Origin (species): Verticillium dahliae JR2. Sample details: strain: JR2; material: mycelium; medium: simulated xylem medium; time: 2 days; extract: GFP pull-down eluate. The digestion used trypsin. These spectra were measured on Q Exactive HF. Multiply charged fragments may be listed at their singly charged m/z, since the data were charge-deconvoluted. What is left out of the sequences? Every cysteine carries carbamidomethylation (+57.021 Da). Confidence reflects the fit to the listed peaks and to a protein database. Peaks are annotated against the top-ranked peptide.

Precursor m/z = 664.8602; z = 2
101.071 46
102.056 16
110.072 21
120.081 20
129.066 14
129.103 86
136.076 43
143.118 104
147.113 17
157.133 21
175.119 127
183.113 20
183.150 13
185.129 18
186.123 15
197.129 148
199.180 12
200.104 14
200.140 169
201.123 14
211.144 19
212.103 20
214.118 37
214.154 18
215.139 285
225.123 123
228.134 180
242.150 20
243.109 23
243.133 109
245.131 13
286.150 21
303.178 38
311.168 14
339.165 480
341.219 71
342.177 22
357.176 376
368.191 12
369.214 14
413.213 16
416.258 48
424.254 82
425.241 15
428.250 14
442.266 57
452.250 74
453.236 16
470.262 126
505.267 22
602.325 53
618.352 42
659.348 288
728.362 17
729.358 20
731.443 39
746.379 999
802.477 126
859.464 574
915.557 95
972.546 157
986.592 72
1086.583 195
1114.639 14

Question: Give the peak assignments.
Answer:
m/z 175.119: y1
m/z 303.178: y2
m/z 416.258: y3
m/z 602.325: y5
m/z 659.348: y6
m/z 746.379: y7
m/z 859.464: y8
m/z 972.546: y9
m/z 1086.583: y10
m/z 243.133: b2
m/z 357.176: b3
m/z 470.262: b4
m/z 286.150: y2-17
m/z 728.362: y7-18
m/z 729.358: y7-17
m/z 225.123: b2-18
m/z 339.165: b3-18
m/z 452.250: b4-18
m/z 453.236: b4-17
m/z 102.056: a1
m/z 215.139: a2
m/z 442.266: a4
m/z 183.113: int. LS-18
m/z 200.140: int. IN-28
m/z 201.123: int. LS
m/z 214.154: int. LQ-28
m/z 228.134: int. IN
m/z 242.150: int. LQ
m/z 341.219: int. INL
m/z 428.250: int. NLLS
m/z 101.071: imm(Q)

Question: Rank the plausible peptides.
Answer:
- EINLLSGGELQR	0.99

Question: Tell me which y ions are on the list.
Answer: y1, y2, y3, y5, y6, y7, y8, y9 and y10.

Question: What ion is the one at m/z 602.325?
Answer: m/z 602.325 is labelled y5, which refers to the last 5 residues (GELQR), charge 1+.

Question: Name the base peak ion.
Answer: mz=746.379; ion=y7; description=the last 7 residues (SGGELQR), charge 1+